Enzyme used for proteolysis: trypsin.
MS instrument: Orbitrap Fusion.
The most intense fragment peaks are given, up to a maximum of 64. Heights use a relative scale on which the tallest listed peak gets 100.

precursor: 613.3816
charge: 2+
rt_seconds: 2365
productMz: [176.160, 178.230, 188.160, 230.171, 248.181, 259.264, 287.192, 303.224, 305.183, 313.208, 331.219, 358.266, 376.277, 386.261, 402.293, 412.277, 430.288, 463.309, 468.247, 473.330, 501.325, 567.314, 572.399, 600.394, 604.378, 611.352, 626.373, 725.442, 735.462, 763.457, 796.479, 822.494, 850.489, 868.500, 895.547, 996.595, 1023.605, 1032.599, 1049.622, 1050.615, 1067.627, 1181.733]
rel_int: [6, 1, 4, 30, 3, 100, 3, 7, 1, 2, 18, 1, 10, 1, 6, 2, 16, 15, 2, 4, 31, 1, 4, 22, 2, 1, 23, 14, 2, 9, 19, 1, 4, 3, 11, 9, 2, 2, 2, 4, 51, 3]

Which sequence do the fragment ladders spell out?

The precursor, m/z 613.3816 with charge state 2+, has neutral mass 1224.749 Da.

The y series goes from the C-terminus, and its starting value is water plus a proton (19.018):
y1 376.277: +357.259 = K(+229.16)
y2 463.309: +87.032 = S
y3 626.373: +163.064 = Y
y4 725.442: +99.069 = V
y5 796.479: +71.037 = A
y6 895.547: +99.068 = V
From the final y ion to the whole peptide (MH+): 330.21 = T with the terminal +229.16

b ladder as read from the N-terminus, with a proton (1.007) as the base:
b1 331.219: +330.212 = T with the terminal +229.16
b2 430.288: +99.069 = V
b3 501.325: +71.037 = A
b4 600.394: +99.069 = V
b5 763.457: +163.063 = Y
b6 850.489: +87.032 = S
Last b -> MH+ - H2O (whole peptide): 357.26 = K(+229.16)

The spectrum is assigned to (+229.16)-TVAVYSK(+229.16), calculated mass 1224.748 Da.

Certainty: 99%
Ions assigned:
- b3, 501.33
- tag ion, 230.17
- y3, 626.37
- b4, 600.39
- y5, 796.48
- b1, 331.22
- b2, 430.29
- y2, 463.31
- y4, 725.44
- y6, 895.55
- y1, 376.28
- b5, 763.46
- a1, 303.22
- a2, 402.29
- a4, 572.40
- a3, 473.33
- b6, 850.49
- a5, 735.46
- precursor-H2O++, 604.38
- b2-H2O, 412.28
- y1-H2O, 358.27
- a6, 822.49